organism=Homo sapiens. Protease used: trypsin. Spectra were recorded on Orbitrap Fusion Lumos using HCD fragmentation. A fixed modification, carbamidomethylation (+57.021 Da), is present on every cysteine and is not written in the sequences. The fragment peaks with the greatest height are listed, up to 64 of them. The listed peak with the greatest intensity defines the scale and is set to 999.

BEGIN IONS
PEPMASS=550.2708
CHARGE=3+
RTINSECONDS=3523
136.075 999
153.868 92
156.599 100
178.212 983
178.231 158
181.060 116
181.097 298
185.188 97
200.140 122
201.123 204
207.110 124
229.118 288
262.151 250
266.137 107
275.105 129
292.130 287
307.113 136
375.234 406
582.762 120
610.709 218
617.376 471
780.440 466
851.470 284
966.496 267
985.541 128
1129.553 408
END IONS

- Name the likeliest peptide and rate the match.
  YQVEYDAYK[+114.0429]LSR, probability 0.99

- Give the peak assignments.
  262.151	y2
375.234	y3
617.376	y4
780.440	y5
851.470	y6
966.496	y7
1129.553	y8
292.130	b2
275.105	b2-NH3
201.123	internal LS
229.118	internal VE
136.075	imm(Y)

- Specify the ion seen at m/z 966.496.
  Ion y7 is the peak at m/z 966.496: the last 7 residues (DAYKLSR), charge 1+.

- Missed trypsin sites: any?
  There are none.

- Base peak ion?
  The ion at m/z 136.075 is imm(Y), corresponding to the immonium ion of tyrosine.